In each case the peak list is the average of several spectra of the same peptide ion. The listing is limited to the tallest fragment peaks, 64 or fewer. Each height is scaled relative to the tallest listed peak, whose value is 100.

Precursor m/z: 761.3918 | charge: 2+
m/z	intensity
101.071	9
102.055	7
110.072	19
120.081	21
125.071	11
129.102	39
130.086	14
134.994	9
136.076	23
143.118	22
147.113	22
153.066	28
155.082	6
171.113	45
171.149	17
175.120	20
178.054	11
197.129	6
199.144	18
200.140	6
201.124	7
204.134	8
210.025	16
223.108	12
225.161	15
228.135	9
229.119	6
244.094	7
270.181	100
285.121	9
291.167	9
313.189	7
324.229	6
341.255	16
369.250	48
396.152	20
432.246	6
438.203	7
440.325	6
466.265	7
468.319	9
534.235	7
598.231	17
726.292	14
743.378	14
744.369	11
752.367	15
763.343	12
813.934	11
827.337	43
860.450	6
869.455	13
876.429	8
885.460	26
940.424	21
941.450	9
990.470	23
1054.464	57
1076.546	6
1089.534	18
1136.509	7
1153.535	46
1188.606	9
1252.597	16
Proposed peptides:
- GIVVVNLTQC[Carbamidomethyl]M[Oxidation]SGK 0.99
Calculated monoisotopic mass: 1520.7691 Da; From protein: L-asparaginase 1 (ansA, P0A962)
Peak identities: 147.11 is y1 +K; 204.13 is y2 +G; 291.17 is y3 +S; 438.20 is y4 +M[Oxidation]; 598.23 is y5 +C[Carbamidomethyl]; 726.29 is y6 +Q; 827.34 is y7 +T; 940.42 is y8 +L; 1054.46 is y9 +N; 1153.54 is y10 +V; 1252.60 is y11 +V; 171.11 is b2 +GI; 270.18 is b3 +V; 369.25 is b4 +V; 468.32 is b5 +V; 129.10 is y1-H2O; 130.09 is y1-NH3; 534.24 is y5-CH4SO; 763.34 is y7-CH4SO; 876.43 is y8-CH4SO; 990.47 is y9-CH4SO; 1089.53 is y10-CH4SO; 1136.51 is y10-NH3; 1188.61 is y11-CH4SO; 143.12 is a2; 341.26 is a4; 440.33 is a5; 171.15 is internal VV-CO; 199.14 is internal VV; 200.14 is internal NL-CO; 228.14 is internal NL; 313.19 is internal VVN; 101.07 is imm. Q

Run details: Sample source (organism): Escherichia coli. Fragmentation was done with HCD.